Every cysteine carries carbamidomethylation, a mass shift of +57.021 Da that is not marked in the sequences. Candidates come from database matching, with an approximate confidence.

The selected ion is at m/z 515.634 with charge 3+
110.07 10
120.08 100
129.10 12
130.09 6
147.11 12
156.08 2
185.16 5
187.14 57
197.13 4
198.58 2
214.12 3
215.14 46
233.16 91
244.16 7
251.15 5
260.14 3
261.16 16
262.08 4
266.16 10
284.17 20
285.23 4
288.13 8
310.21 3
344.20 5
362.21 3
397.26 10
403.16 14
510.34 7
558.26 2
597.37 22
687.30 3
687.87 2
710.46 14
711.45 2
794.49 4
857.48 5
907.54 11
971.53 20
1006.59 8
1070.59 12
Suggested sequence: FITLVNM[+15.9949]LSILHK (firm)
Modifications: oxidation on M7 | Intensity explained: 88% | Bonds covered: 11 of 12 | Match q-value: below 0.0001 | Protein: DUF1760-domain-containing protein (SMACR_06706, A0A8S8ZS71) | Observed mass: 1543.880 Da
Interpreted peaks:
147.11  y1
284.17  y2
397.26  y3
510.34  y4
597.37  y5
710.46  y6
857.48  y7
971.53  y8
1070.59  y9
261.16  b2
362.21  b3
129.10  y1-H2O
130.09  y1-NH3
266.16  y2-H2O
907.54  y8-CH4SO
344.20  b3-H2O
233.16  a2
187.14  int IT-CO
197.13  int IT-H2O
214.12  int VN
215.14  int IT
251.15  int LH
262.08  int NM[+15.9949]
110.07  imm H
120.08  imm F

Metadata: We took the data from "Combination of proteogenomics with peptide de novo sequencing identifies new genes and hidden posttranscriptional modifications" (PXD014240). Organism: Sordaria macrospora. Sample conditions: strain: R19027 (wild type); genotype: wild type; genome: PRJNA391581; material: mycelium; time: 7 days; medium: BMM liquid medium; method: trypsin digestion, pH 8. Peptides were produced with trypsin as the protease.